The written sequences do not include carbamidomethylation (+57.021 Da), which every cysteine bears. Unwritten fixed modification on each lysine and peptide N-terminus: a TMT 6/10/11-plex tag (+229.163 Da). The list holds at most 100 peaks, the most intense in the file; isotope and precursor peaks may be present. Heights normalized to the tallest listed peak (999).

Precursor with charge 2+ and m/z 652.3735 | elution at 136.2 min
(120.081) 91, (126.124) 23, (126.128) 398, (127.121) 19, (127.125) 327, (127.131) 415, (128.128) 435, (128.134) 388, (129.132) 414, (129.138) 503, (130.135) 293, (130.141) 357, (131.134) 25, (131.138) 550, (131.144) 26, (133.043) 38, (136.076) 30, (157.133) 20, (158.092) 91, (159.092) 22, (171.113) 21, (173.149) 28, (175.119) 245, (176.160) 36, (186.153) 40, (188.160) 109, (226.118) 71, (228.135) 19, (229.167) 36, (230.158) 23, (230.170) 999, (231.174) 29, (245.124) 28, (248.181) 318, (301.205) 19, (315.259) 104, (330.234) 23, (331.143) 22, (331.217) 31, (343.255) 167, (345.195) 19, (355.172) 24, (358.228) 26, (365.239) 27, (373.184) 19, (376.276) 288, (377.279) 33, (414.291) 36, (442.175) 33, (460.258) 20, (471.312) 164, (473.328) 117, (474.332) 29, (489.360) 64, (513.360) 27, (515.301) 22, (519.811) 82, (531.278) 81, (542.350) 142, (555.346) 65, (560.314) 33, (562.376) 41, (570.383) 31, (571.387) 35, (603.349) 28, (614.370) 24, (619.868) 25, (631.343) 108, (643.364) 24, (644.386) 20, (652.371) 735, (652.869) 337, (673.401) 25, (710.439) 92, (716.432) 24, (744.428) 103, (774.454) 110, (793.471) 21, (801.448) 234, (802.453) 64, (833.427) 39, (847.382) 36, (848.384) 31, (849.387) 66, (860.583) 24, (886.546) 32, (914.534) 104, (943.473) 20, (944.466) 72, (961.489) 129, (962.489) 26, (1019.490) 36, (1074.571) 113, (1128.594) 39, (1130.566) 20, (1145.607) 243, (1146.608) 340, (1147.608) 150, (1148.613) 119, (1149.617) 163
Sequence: LQCLGLQSR
Estimated confidence: very high
Modified residues: only the fixed ones; Formula: C52[13C]4H99N16[15N]O16S; Precursor error: +3.3 ppm; Bonds covered: 7 of 8; Source protein: Proteasomal ATPase-associated factor 1 (PAAF1, Q9BRP4); Measured neutral mass: 1302.732 Da; Order not fixed by the main ion series: Q7-S8
Annotated peaks: tag reporter = 126.124, tag reporter = 126.128, tag reporter = 127.121, tag reporter = 127.125, tag reporter = 127.131, tag reporter = 128.128, tag reporter = 128.134, tag reporter = 129.132, tag reporter = 129.138, tag reporter = 130.135, tag reporter = 130.141, tag reporter = 131.134, tag reporter = 131.138, tag reporter = 131.144, C(cam) immonium = 133.043, y1-NH3+ = 158.092, y1+ = 175.119, whole tag = 230.170, whole tag isotope = 231.174, y2-NH3+ = 245.124, a1+ = 315.259, internal-CLG = 331.143, b1+ = 343.255, y3-NH3+ = 373.184, b2+ = 471.312, y5+ = 560.314, a3+ = 603.349, b3+ = 631.343, precursor-H2O++ = 643.364, precursor++ = 652.371, precursor++ isotope = 652.869, y6+ = 673.401, a4+ = 716.432, b4+ = 744.428, b5+ = 801.448, b5+ isotope = 802.453, y7+ = 833.427, b6+ = 914.534, y8-H2O+ = 943.473, y8-NH3+ = 944.466, y8+ = 961.489, y8+ isotope = 962.489

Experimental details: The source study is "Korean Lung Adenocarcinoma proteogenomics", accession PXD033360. Sampled organism(s): Homo sapiens. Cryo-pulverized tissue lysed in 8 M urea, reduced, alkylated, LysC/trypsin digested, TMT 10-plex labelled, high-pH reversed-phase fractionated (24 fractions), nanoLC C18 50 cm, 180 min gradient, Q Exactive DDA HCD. The protein sample was treated with trypsin for digestion. Mass spectrometer Q Exactive, fragmentation HCD.